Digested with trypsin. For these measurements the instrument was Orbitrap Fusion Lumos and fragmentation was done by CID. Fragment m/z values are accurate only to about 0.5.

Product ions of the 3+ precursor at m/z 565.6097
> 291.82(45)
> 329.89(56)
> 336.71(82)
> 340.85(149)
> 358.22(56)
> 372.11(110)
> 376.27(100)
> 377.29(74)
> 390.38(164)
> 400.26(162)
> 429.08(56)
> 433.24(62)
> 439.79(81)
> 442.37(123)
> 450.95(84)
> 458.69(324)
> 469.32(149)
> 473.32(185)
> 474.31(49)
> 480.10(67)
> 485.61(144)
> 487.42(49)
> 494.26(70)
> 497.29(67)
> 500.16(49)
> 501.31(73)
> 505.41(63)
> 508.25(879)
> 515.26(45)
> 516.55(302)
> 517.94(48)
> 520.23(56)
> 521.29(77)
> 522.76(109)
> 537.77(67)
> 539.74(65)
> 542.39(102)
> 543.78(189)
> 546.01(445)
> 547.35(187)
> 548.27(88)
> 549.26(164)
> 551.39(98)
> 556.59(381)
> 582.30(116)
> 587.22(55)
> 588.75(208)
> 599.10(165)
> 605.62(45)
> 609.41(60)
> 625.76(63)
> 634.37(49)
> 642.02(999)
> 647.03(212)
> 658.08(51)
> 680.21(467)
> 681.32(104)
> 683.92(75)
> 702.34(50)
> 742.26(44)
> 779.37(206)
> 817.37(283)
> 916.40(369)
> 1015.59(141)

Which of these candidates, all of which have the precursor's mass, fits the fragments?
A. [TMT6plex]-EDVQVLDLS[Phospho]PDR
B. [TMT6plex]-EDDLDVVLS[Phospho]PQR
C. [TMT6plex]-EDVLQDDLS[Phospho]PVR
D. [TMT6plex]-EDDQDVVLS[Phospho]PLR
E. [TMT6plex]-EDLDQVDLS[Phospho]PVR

Answer B: [TMT6plex]-EDDLDVVLS[Phospho]PQR. Matched b and y ions stand at 2 for A, 12 for B, 3 for C, 1 for D and 6 for E.

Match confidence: 99%
Labelled peaks:
400.26,y3
680.21,y5
340.85,y5²⁺
779.37,y6
390.38,y6²⁺
439.79,y7²⁺
497.29,y8²⁺
702.34,b4
817.37,b5
916.40,b6
458.69,b6²⁺
1015.59,b7
508.25,b7²⁺
469.32,y4-H3PO4
549.26,y4-H2O
582.30,y5-H3PO4
291.82,y5-H3PO4²⁺
681.32,y5 13C